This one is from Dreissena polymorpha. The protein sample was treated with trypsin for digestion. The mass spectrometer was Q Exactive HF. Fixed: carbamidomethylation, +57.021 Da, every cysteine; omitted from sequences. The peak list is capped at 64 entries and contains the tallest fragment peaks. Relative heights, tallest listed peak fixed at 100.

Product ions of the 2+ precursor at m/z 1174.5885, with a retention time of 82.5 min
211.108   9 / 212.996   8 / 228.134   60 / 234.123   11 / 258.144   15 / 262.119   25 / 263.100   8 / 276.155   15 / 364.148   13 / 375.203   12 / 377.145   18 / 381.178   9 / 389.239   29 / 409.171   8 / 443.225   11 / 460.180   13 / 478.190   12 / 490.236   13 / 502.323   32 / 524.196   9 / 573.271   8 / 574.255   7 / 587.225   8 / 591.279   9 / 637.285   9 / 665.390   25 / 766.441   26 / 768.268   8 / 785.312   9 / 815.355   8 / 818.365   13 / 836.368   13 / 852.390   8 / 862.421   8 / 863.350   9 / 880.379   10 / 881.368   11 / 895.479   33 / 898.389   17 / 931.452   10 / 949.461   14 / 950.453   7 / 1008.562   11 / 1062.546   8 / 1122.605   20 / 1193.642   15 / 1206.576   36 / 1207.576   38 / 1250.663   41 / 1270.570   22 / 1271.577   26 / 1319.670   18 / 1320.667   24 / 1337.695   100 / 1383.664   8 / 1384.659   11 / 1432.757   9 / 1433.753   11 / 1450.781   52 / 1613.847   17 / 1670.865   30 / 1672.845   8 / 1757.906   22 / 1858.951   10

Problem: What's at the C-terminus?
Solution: K (lysine).

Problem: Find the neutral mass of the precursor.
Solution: 2347.162 Da, where the mass equals 2 times (m/z − 1.00728).

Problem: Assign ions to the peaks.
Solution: 276.155 is y2 +EK, 389.239 is y3 +L, 502.323 is y4 +L, 665.390 is y5 +Y, 766.441 is y6 +T, 895.479 is y7 +E, 1008.562 is y8 +I, 1122.605 is y9 +N, 1193.642 is y10 +A, 1250.663 is y11 +G, 1337.695 is y12 +S, 1450.781 is y13 +I, 1613.847 is y14 +Y, 1670.865 is y15 +G, 1757.906 is y16 +S, 1858.951 is y17 +T, 228.134 is b2 +IN, 375.203 is b3 +F, 591.279 is b5 +DT, 898.389 is b8 +SGY, 258.144 is y2-18, 1320.667 is y12-17, 1432.757 is y13-18, 1433.753 is y13-17, 211.108 is b2-17, 573.271 is b5-18, 574.255 is b5-17, 880.379 is b8-18, 881.368 is b8-17, 234.123 is internal-NF-28, 262.119 is internal-NF, 364.148 is internal-FDT, 377.145 is internal-NFD, 409.171 is internal-TSGY, 478.190 is internal-NFDT

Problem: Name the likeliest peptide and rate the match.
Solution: INFDTSGYISGANIETYLLEK
Estimated probability: 99%

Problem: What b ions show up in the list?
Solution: b2, b3, b5 and b8.